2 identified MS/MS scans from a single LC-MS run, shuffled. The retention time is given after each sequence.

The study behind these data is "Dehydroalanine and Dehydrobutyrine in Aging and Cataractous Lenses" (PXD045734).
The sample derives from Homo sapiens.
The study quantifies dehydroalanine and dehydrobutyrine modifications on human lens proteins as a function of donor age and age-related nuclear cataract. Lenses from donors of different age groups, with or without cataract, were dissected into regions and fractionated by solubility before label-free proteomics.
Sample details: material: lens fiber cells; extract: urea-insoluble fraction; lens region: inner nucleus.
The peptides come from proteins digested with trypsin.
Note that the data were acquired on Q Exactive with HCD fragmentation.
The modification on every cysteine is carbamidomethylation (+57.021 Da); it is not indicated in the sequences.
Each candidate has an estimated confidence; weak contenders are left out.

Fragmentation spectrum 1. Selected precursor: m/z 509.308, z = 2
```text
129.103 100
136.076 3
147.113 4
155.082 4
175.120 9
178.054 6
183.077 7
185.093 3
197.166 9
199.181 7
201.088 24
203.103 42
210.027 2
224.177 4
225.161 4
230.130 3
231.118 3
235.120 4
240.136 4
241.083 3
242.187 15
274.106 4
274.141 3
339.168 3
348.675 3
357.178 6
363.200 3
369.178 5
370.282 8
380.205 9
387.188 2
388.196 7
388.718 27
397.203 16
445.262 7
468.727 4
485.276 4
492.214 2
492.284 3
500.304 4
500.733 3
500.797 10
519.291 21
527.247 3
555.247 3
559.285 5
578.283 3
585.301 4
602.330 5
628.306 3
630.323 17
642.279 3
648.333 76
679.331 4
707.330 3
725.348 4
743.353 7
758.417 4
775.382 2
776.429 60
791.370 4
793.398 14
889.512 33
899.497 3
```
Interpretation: KLKQ(deam)GVTSR
Reliability: 0.99
Identified fragments: 175.12 -> y1 | 224.18 -> b2-H2O | 225.16 -> b2-NH3 | 242.19 -> b2 | 363.20 -> y3 | 370.28 -> b3 | 380.21 -> y7-NH3++ | 387.19 -> internal Q(deam)GVT | 388.72 -> y7++ | 445.26 -> y8++ | 500.30 -> parent-H2O++ | 500.80 -> parent-NH3++ | 519.29 -> y5 | 630.32 -> y6-H2O | 648.33 -> y6 | 758.42 -> y7-H2O | 776.43 -> y7 | 889.51 -> y8
RT (min): 17.1

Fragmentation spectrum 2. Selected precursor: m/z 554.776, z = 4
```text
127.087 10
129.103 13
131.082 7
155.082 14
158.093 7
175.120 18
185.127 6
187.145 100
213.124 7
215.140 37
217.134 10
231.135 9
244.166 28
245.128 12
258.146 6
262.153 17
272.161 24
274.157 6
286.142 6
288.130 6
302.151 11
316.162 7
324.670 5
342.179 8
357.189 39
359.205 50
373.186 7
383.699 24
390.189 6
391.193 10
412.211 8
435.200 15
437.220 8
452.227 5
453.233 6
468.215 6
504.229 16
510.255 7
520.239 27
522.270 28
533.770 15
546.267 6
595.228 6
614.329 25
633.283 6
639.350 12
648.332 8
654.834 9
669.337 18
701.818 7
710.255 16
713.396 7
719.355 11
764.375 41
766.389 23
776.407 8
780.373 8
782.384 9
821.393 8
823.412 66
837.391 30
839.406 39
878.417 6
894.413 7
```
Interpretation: LRGTADVTHDLQ(deam)EMKEESR
Reliability: 0.95
Identified fragments: 127.09 -> b2-NH3++ | 158.09 -> y1-NH3 | 175.12 -> y1 | 245.13 -> y2-NH3 | 262.15 -> y2 | 286.14 -> internal ADV | 324.67 -> y5++ | 373.19 -> y3-H2O | 390.19 -> y6++ | 391.19 -> y3 | 468.22 -> y11+++ | 520.24 -> y4 | 533.77 -> b10++ | 614.33 -> b6 | 633.28 -> y10++ | 648.33 -> y5 | 654.83 -> b12++ | 701.82 -> y11++ | 713.40 -> b7 | 719.36 -> b13++
RT (min): 35.6